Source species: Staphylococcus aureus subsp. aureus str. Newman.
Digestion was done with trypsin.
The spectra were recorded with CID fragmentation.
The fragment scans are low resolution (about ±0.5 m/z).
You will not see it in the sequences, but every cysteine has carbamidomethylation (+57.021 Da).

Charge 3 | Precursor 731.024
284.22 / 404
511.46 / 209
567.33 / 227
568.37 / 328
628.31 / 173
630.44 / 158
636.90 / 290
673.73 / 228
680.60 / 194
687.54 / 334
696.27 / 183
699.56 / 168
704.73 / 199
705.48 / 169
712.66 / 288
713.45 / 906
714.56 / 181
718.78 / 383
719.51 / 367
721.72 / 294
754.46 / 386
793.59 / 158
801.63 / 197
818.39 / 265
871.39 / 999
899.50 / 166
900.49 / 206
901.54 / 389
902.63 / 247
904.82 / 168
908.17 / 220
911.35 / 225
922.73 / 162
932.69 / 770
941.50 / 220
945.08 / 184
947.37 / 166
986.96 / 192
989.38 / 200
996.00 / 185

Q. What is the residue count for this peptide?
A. Peptide length = 18 residues.

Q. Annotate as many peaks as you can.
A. 284.22 (y2+), 568.37 (y5+), 636.90 (y10++ or b11-H2O++), 687.54 (y11++), 719.51 (b12++), 754.46 (y6+), 818.39 (b7+), 901.54 (y7+), 902.63 (y7+ isotope), 922.73 (y15++), 996.00 (y16++)

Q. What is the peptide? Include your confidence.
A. VTFNDQLTQDQFWLNGEK[+8.0142]
How sure: secure, 99%
Next best: -